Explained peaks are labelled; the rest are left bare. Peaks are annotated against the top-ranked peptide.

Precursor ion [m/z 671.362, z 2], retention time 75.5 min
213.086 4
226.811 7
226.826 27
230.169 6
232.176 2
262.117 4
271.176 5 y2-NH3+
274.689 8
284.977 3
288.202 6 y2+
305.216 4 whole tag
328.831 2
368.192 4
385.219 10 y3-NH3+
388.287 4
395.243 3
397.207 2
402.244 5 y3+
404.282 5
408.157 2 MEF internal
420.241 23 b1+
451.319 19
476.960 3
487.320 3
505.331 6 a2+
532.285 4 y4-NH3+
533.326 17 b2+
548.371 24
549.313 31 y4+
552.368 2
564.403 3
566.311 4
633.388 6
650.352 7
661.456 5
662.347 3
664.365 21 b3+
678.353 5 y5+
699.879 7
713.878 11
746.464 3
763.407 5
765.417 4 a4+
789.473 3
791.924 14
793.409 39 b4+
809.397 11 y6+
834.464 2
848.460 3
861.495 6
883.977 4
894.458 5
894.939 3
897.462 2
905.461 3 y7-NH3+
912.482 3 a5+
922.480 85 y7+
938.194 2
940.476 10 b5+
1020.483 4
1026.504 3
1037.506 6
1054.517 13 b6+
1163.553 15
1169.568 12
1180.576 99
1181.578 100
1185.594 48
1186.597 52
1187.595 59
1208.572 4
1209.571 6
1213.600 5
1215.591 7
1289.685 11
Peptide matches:
* (+304.21)-DIMEFNLR | high
PTMs: a TMTpro tag on the N-terminus; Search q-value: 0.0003; Source protein: Metallopeptidase (Bd3547, Q6MHJ4); Position in protein: 539-546; Precursor neutral mass: 1340.709 Da; Stretches of unproven order: L7-R8
Likely also present: (+304.21)-VTQLDEELGHVGLAQPGSPK(+304.21), charge 4, m/z 671.63; its peaks: y1+ = 451.319, y2+ = 548.371, b3+ = 633.388, y5+ = 789.473, b5+ = 861.495, b9+ = 1289.685

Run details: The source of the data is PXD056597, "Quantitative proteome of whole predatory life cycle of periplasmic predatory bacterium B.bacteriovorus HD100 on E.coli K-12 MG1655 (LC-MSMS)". This one is from Bdellovibrio bacteriovorus HD100. Recorded for this sample: strain: HD100 and K-12 MG1655; material: cell pellet; genotype: wild type; medium: Ca/HEPES buffer. The protease here was trypsin. The mass spectrometer used for acquisition was Orbitrap Fusion Lumos.